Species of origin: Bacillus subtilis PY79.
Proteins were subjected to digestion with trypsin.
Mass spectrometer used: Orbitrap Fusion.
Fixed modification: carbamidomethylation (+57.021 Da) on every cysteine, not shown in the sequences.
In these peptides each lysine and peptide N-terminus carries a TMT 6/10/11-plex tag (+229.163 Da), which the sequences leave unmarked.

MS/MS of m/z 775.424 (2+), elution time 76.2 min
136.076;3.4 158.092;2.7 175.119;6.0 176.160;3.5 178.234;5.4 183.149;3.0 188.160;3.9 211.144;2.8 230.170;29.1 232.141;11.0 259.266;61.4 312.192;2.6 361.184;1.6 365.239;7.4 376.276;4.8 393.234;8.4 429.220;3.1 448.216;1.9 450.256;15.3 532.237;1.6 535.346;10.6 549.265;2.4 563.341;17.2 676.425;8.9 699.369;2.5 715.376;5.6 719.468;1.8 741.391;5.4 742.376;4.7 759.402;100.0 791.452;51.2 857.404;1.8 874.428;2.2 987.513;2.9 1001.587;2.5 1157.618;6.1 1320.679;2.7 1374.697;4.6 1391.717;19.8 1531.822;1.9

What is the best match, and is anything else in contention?
YGIIDPLTSEGR - 99%

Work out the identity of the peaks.
175.119	y1
232.141	y2
361.184	y3
448.216	y4
549.265	y5
759.402	y7
874.428	y8
987.513	y9
1157.618	y11
393.234	b1
450.256	b2
563.341	b3
676.425	b4
791.452	b5
1001.587	b7
158.092	y1-NH3
532.237	y5-NH3
741.391	y7-H2O
742.376	y7-NH3
857.404	y8-NH3
365.239	a1
535.346	a3
183.149	PL-CO internal
211.144	PL internal
312.192	PLT internal
136.076	Y immonium
230.170	intact tag

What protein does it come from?
UTP--glucose-1-phosphate uridylyltransferase (gtaB, Q05852), residues 170 to 181.